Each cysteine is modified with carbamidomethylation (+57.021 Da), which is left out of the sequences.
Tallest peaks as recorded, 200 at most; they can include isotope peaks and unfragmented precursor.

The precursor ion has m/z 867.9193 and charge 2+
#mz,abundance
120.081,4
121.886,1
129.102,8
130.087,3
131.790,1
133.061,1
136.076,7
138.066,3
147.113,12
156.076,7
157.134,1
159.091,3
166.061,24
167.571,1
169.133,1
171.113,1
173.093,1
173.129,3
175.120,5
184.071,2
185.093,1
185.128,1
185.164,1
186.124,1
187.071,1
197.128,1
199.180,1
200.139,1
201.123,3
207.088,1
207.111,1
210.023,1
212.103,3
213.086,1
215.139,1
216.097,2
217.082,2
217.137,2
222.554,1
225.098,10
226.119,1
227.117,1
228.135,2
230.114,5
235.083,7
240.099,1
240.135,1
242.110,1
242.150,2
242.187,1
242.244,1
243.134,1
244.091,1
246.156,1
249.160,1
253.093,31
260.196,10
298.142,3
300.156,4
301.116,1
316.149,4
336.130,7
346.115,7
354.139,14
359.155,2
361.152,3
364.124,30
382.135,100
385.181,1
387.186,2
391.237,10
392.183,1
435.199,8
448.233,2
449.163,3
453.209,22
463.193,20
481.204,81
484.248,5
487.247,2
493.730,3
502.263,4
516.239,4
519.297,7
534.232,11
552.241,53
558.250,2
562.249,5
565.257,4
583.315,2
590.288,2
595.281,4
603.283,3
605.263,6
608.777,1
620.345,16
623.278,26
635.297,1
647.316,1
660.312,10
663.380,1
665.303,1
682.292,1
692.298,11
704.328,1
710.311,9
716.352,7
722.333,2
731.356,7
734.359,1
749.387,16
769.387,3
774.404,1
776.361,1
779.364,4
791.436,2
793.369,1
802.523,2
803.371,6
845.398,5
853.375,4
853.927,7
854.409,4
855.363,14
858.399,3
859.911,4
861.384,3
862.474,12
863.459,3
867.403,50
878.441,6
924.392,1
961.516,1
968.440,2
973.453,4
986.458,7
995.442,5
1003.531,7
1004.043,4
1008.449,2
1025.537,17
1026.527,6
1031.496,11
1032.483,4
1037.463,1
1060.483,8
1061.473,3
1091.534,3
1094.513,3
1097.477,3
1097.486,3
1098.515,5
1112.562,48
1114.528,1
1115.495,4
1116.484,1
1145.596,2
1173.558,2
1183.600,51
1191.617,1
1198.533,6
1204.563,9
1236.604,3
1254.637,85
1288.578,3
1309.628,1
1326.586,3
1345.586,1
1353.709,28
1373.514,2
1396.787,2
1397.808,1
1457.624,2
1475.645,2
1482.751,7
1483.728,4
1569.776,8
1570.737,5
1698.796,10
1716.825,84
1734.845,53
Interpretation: [Formyl]-HSEVAASYIETQMIK (90%)
Modifications: formylation on the N-terminus | Chemical formula: C75H119N19O26S | Calculated mass: 1733.8294 Da | Explained intensity: 67% | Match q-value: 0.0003 | Order taken from the database: none
Labelled peaks: y1-H2O+ (129.102); y1-NH3+ (130.087); immonium Y (136.076); a1+ (138.066); y1+ (147.113); b1+ (166.061); int. VA (171.113); int. TQ-H2O (212.103); int. IE-CO (215.139); int. SE (217.082); a2+ (225.098); int. TQ (230.114); b2-H2O+ (235.083); int. VAA (242.150); y2-H2O+ (242.187); int. IE (243.134); b2+ (253.093); y2+ (260.196); int. SEV-H2O (298.142); int. EVA (300.156); int. SEV (316.149); a3+ (354.139); int. ETQ (359.155); int. TQM (361.152); b3-H2O+ (364.124); b3+ (382.135); int. SEVA (387.186); y3+ (391.237); a4+ (453.209); b4-H2O+ (463.193); b4+ (481.204); b9++ (493.730); y4+ (519.297); b5-H2O+ (534.232); b5+ (552.241); b10++ (558.250); a6+ (595.281); b6-H2O+ (605.263); b11++ (608.777); y5+ (620.345); b6+ (623.278); b7-H2O+ (692.298); b7+ (710.311); y6+ (749.387); b8-H2O+ (855.363); y7+ (862.474); b9-H2O+ (968.440); b9+ (986.458); y8+ (1025.537); b10-H2O+ (1097.486); y9+ (1112.562); b10+ (1115.495); y10+ (1183.600); b11-H2O+ (1198.533); y11+ (1254.637); b12-H2O+ (1326.586); y12+ (1353.709); b13-H2O+ (1457.624); b13+ (1475.645); y13+ (1482.751); y14+ (1569.776); parent+ (1734.845)

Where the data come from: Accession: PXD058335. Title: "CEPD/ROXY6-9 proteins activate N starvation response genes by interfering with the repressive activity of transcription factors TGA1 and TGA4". Sample from Arabidopsis thaliana. The protein sample was treated with trypsin for digestion. Instrument of acquisition: Q Exactive HF. Peaks come from MaxQuant's processed lists, in which most multiply charged fragments are given as 1+.